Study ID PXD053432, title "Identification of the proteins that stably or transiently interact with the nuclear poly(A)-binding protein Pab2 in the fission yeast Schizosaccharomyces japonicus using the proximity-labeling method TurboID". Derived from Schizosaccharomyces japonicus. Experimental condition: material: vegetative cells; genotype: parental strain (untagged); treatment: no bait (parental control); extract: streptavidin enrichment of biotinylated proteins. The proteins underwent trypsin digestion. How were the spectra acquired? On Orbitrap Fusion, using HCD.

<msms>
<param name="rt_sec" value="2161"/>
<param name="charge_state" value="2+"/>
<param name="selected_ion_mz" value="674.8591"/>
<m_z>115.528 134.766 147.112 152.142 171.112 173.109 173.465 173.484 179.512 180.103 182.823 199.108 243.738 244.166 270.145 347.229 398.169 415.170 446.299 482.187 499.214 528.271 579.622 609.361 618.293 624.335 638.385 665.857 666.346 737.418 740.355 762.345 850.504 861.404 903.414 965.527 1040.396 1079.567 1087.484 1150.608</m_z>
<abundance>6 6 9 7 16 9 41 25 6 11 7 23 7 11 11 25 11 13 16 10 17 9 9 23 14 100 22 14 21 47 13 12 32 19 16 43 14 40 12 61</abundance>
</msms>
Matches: {"TPANDIQYVSIK": 0.99}
PTMs: none
Elemental formula: C60H97N15O20
Monoisotopic mass: 1347.7034 Da
Precursor mass error: +0.2 ppm
Matched intensity: 68%
Cleavages seen: 10 of 11
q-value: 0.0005
Organism: Schizosaccharomyces japonicus
Measured neutral mass: 1347.704 Da
Order not shown by the fragments: S10-I11
Annotation:
624.335,y11^2
1150.608,y10
737.418,y6
965.527,y8
1079.567,y9
850.504,y7
347.229,y3
609.361,y5
199.108,b2
666.346,parent-17^2
499.214,b5
171.112,a2
446.299,y4
903.414,b8
665.857,parent-18^2
740.355,b7
398.169,int. PAND
270.145,b3
482.187,b5-17
147.112,y1